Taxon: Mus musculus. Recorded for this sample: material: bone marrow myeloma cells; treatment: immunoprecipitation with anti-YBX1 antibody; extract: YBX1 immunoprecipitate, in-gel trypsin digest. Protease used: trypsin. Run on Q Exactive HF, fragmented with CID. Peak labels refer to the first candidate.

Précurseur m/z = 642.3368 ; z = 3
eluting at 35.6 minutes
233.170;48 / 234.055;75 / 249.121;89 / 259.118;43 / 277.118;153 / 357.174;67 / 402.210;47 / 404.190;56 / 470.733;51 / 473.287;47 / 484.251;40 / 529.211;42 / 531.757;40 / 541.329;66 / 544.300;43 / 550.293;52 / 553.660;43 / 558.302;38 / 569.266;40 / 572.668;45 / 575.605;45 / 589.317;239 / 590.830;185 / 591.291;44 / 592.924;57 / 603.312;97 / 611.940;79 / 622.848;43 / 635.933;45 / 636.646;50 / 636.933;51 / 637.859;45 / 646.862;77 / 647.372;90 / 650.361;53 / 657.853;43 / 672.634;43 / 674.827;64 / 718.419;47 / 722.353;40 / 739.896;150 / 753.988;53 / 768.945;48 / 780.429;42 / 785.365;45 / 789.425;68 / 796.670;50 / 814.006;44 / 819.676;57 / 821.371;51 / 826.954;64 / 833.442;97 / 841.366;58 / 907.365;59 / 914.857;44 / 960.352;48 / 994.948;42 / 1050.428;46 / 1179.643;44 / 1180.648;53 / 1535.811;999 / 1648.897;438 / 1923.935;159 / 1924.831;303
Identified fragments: 591.291 is y5 | 1179.643 is y10 | 646.862 is y11^2+ | 739.896 is y13^2+ | 1535.811 is y14 | 1648.897 is y15 | 277.118 is b2 | 637.859 is y11-H2O^2+ | 249.121 is a2 | 357.174 is QLD internal | 1180.648 is y10 isotope
Suggested sequence: EFLGGEIPLHQLDDLTK
How sure: good
Mods: none
Formula: C87H137N21O28
Calculated monoisotopic mass: 1923.9942 Da
Share of listed intensity explained: 38%
Source protein: Unconventional myosin-XIX (Myo19, Q5SV80)
Observed mass: 1923.989 Da
Order not shown by the fragments: E1-F2, G5-E6, P8-L12, D13-K17